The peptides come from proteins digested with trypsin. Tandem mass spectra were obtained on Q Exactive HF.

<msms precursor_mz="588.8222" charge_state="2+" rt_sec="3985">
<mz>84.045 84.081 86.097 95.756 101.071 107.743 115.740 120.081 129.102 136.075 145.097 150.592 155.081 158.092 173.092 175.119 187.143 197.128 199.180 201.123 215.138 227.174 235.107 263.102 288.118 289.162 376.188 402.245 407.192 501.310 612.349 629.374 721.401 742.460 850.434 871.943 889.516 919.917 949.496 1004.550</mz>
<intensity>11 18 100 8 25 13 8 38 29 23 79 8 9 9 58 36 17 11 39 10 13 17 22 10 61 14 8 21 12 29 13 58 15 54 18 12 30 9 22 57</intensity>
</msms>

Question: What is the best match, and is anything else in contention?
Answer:
1) TADFLQVLNR 99%

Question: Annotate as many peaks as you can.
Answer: 84.045 = imm(Q-NH3), 86.097 = imm(L/I), 101.071 = imm(Q), 120.081 = imm(F), 145.097 = a2, 155.081 = b2-H2O, 158.092 = y1-NH3, 173.092 = b2, 175.119 = y1, 235.107 = internal-DF-CO, 263.102 = internal-DF, 288.118 = b3, 289.162 = y2, 376.188 = internal-DFL, 402.245 = y3, 501.310 = y4, 612.349 = y5-NH3, 629.374 = y5, 742.460 = y6, 889.516 = y7, 1004.550 = y8